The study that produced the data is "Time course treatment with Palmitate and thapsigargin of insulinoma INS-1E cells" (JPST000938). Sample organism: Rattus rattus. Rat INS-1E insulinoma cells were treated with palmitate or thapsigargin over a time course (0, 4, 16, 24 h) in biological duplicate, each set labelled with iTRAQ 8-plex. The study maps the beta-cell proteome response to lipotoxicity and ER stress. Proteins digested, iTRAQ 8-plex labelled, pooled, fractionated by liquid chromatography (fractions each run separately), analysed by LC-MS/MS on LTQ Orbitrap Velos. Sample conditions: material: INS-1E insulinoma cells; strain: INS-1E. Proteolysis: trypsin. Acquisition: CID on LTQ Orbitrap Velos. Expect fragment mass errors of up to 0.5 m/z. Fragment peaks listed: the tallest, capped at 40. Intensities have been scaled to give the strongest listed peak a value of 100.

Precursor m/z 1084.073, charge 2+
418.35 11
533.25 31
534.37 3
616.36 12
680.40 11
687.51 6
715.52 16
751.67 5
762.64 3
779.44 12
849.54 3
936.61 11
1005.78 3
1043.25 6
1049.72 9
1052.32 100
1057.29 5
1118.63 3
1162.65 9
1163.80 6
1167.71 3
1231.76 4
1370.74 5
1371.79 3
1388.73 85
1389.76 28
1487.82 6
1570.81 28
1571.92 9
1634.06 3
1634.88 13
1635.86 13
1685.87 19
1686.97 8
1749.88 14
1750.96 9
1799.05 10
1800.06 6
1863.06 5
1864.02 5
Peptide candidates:
* (itraq8)-IDM(ox)VPELLSSNLC(cam)SLR - 99%
Modified residues: an iTRAQ 8-plex tag on the N-terminus, oxidation on M3 and carbamidomethylation on C13
Elemental formula: C85[13C]7H159N24[15N]O30S2
Monoisotopic mass: 2166.1331 Da
Source protein: DIS3 homolog, exosome endoribonuclease and 3'-5' exoribonuclease (Dis3, F7EPZ4)
Fragment matches: 849.54 (y(7)+); 936.61 (y(8)+); 1049.72 (y(9)+); 1162.65 (y(10)+); 1388.73 (y(12)+); 1487.82 (y(13)+); 1634.88 (y(14)+); 1749.88 (y(15)+); 418.35 (b(1)+); 533.25 (b(2)+); 680.40 (b(3)+); 779.44 (b(4)+); 1118.63 (b(7)+); 1231.76 (b(8)+); 1370.74 (y(12)-H2O+); 1863.06 (b(14)-NH3+); 534.37 (b(2)+ iso1); 1163.80 (y(10)+ iso1); 1389.76 (y(12)+ iso1); 1635.86 (y(14)+ iso1); 1750.96 (y(15)+ iso1); 1864.02 (b(14)-NH3+ iso1)